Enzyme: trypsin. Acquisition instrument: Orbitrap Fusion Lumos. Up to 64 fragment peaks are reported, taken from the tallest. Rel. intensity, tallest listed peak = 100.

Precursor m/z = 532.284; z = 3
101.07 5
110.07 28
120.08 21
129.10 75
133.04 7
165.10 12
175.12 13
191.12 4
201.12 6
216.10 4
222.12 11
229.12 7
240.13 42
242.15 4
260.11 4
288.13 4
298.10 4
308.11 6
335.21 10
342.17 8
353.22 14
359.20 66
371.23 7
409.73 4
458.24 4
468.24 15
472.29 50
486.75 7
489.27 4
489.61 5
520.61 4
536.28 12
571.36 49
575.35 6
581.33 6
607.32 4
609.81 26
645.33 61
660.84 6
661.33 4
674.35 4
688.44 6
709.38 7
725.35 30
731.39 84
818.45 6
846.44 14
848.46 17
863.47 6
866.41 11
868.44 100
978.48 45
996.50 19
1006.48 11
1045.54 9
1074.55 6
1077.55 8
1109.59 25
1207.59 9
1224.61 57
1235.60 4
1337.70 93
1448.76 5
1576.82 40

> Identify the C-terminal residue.
That is arginine (R).

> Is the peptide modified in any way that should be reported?
Yes, the peptide carries carbamidomethylation on C8.

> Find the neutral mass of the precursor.
Take the m/z, subtract 1.00728, multiply what remains by 3, and you get 1593.830 Da.

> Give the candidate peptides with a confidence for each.
EKLDLQHC(+57.02)VLPSR - 0.99

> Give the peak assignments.
imm Q (101.07), imm H (110.07), imm C(cam) (133.04), y1+ (175.12), int(LD-CO) (201.12), int(LD) (229.12), b2-H2O+ (240.13), int(LQ) (242.15), int(C(+57.02)V) (260.11), int(HC(+57.02)) (298.10), b3-H2O+ (353.22), y3+ (359.20), b3+ (371.23), b4-H2O+ (468.24), y4+ (472.29), y12+++ (489.27), y12+++ M+1 (489.61), y5+ (571.36), b5-H2O+ (581.33), b10-H2O++ (609.81), y11-NH3++ (660.84), b6-H2O+ (709.38), y6+ (731.39), b7-H2O+ (846.44), y7+ (868.44), y8-H2O+ (978.48), y8+ (996.50), b8-H2O+ (1006.48), y9+ (1109.59), y10-NH3+ (1207.59), y10+ (1224.61), y11+ (1337.70), y12-NH3+ (1448.76)